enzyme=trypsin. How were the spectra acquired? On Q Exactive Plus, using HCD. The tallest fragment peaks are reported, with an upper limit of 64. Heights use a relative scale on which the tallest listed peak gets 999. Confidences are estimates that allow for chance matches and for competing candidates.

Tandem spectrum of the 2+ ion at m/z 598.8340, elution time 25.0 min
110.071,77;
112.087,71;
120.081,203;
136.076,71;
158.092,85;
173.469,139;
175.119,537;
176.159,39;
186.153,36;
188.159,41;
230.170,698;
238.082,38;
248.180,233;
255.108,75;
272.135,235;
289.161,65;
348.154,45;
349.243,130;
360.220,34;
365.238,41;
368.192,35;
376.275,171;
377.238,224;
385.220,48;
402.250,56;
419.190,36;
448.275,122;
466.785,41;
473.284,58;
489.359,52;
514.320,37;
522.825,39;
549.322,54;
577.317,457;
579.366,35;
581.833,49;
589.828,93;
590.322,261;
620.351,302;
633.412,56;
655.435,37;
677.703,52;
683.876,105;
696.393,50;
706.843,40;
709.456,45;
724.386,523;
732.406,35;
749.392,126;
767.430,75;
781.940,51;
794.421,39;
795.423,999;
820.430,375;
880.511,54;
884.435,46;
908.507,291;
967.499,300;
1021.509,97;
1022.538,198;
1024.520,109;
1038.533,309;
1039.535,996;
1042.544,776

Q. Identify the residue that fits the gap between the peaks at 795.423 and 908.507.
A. The peaks are 113.084 apart, matching leucine or isoleucine (L/I) with residue mass 113.084.

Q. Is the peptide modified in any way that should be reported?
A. Yes, the peptide carries a TMT 6/10/11-plex tag on the N-terminus.

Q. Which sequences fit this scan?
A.
- (+229.16)-FAEFAINR (99%)

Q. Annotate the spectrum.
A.
ion	m/z
b5	795.423
cleaved tag	230.170
y1	175.119
b4	724.386
b3	577.317
y7	820.430
y5	620.351
b6	908.507
precursor-NH3^2	590.322
y2-NH3	272.135
b1	377.238
F immonium	120.081
a1	349.243
y6	749.392
b2	448.275
precursor-H2O^2	589.828
y1-NH3	158.092
a5	767.430
R-NH3 immonium	112.087
y2	289.161
y4	473.284
y3	402.250
a3	549.322
a6	880.511
a4	696.393
y3-NH3	385.220
int AEF	348.154
int AEFA	419.190

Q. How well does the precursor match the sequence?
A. Calculated m/z 598.8349 implies an error of -1.5 ppm.

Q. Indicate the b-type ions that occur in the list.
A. b1, b2, b3, b4, b5 and b6.

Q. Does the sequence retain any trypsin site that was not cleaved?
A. No missed cleavages.

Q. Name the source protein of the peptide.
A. General negative regulator of transcription subunit 1 (CTHT_0042750, G0SAL9, Chaetomium thermophilum), residues 2052 to 2059.